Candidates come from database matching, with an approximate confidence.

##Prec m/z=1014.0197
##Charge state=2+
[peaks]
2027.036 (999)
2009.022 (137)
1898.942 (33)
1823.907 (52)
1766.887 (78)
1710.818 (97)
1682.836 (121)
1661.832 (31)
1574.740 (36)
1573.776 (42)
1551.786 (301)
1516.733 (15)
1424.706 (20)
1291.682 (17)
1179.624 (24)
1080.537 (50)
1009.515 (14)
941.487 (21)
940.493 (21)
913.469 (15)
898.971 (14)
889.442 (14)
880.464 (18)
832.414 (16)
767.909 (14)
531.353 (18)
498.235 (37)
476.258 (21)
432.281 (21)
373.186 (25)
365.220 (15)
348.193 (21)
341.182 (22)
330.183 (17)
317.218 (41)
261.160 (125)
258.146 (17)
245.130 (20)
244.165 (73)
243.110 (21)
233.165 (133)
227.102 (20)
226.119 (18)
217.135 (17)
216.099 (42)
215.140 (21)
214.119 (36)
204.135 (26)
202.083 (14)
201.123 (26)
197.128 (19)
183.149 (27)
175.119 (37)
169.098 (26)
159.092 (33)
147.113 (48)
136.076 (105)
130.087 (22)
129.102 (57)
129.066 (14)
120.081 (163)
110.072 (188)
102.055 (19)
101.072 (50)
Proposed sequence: FLSQPFQVAEVFTGHLGK with a sodium ion in place of a proton (+21.982 Da) (unlocalised) (90%)
Observed mass: 2026.025 Da
Peak identities:
* 101.072 = imm Q
* 110.072 = imm H
* 120.081 = imm F
* 129.102 = y1-18
* 130.087 = y1-17
* 147.113 = y1
* 204.135 = y2
* 233.165 = a2
* 261.160 = b2
* 317.218 = y3
* 330.183 = b3-18
* 348.193 = b3
* 373.186 = int(QPF)
* 476.258 = b4
* 940.493 = y17^2
* 1009.515 = y9
* 1080.537 = y10
* 1179.624 = y11
* 1516.733 = b13
* 1551.786 = y14
* 1573.776 = b14
* 1661.832 = y15-18
* 1682.836 = a15
* 1710.818 = b15
* 1766.887 = y16
* 1823.907 = b16
* 2027.036 = p

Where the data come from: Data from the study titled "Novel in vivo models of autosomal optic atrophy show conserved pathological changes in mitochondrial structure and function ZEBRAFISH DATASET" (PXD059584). Taxon: Danio rerio. Sample details: material: larval heads. Digestion was done with trypsin. Spectrometer: Q Exactive. Peaks come from MaxQuant's processed lists, in which most multiply charged fragments are given as 1+.